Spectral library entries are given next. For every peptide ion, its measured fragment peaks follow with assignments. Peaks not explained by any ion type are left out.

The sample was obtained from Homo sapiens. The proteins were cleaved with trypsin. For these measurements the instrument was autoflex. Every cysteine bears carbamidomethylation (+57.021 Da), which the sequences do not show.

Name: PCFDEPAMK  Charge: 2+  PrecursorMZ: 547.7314
258.088/116 b2
446.242/137 y4
499.204/108 y8^2+
499.704/119 y8^2+ isotope
520.181/152 b4
575.289/104 y5
649.229/471 b5
817.310/304 b7
837.374/577 y7
930.331/101 b8-H2O
997.411/999 y8
Reliability: probable